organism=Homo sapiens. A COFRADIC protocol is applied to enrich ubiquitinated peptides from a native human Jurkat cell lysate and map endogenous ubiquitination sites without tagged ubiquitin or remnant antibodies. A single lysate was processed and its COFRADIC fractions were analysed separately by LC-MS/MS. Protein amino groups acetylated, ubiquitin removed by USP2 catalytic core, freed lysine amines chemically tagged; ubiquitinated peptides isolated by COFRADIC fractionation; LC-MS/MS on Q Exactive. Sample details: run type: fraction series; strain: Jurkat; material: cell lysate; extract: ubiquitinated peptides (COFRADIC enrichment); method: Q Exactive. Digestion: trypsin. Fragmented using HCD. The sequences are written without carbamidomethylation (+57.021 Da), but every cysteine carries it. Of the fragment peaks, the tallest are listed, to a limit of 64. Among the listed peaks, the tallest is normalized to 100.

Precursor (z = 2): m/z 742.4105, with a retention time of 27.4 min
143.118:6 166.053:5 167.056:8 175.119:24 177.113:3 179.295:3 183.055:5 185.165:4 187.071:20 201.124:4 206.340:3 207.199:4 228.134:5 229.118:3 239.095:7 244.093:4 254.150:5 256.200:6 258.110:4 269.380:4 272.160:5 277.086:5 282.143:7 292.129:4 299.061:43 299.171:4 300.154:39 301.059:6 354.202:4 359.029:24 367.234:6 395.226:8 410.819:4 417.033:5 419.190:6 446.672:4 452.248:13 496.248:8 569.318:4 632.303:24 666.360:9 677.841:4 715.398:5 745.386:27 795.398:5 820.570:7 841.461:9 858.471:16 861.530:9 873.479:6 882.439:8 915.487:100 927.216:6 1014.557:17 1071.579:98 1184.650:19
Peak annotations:
175.119	y1+
419.190	y3+
632.303	y5+
745.386	y6+
858.471	y7+
915.487	y8+
1014.557	y9+
1071.579	y10+
1184.650	y11+
187.071	b2+
300.154	b3+
569.318	b6+
282.143	b3-H2O+
395.226	b4-H2O+
452.248	b5-H2O+
272.160	a3+
201.124	VE-CO internal
228.134	IN internal
229.118	VE internal
Candidates, best first: {"Q(deam)GLIGVGLINVEDR": 0.99}
Elemental formula: C64H110N18O22
Error: +1.5 ppm
Protein's organism: Homo sapiens
Stretches of unproven order: Q1-G2, N10-V11, E12-D13